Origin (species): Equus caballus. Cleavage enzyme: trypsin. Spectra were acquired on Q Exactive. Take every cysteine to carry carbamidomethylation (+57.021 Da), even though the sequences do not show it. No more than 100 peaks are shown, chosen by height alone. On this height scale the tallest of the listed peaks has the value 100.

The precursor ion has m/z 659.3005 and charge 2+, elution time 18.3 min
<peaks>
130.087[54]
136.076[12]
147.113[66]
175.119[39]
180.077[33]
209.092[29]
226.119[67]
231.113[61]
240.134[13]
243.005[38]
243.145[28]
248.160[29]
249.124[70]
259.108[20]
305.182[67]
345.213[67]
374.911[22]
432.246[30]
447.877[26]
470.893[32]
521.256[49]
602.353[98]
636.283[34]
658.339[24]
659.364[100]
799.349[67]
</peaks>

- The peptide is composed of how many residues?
  Length: 11 residues.

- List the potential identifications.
  1. EFNKYDTDGTK (confidence 99%)

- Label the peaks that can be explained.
  y1-NH3 at 130.087, Y immonium at 136.076, y1 at 147.113, int NK at 243.145, y2 at 248.160, a2 at 249.124, b2-H2O at 259.108, y3 at 305.182, y5 at 521.256, y6 at 636.283, y7 at 799.349

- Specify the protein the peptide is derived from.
  Actin-related protein 3B-like protein (K9K2D8), residues 222 to 232 (not unique: other genes encoding it, 1).